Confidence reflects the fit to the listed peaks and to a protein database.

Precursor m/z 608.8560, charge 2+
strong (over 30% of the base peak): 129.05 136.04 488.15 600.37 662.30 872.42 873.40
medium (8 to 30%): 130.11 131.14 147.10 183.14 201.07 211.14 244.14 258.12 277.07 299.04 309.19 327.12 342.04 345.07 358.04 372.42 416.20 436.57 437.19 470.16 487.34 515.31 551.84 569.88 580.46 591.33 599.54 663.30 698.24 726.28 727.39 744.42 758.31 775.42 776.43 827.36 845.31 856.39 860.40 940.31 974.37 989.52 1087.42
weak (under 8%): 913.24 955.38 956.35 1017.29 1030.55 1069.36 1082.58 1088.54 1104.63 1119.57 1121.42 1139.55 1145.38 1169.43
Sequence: EGGTPLFVLRK (99%)
Modified residues: none; Precursor mass error: -0.1 ppm; Explained intensity: 40%; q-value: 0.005; Neutral mass: 1215.697 Da; Cleavage: one end was not made by the enzyme; Stretches of unproven order: L9-R10
Labelled peaks: {"y1": 147.10, "y3": 416.20, "y4": 515.31, "y5": 662.30, "y6": 775.42, "y7": 872.42, "y8++": 487.34, "y9": 1030.55, "y10": 1087.42, "b3": 244.14, "b4": 345.07, "y1-H2O": 129.05, "y8-H2O": 955.38, "y8-NH3": 956.35, "y10-H2O": 1069.36, "b4-H2O": 327.12, "y7 M+1": 873.40, "y10 M+1": 1088.54}

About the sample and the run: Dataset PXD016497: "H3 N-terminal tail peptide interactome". The origin of the sample is Xenopus laevis. The sample: material: egg extract; extract: biotinylated H3.3 N-terminal tail peptide pull-down, streptavidin beads. Proteins were subjected to digestion with trypsin. Fragmentation was carried out by HCD, with Orbitrap Fusion as the instrument. Low-resolution MS/MS; allow 0.5 m/z on fragment masses.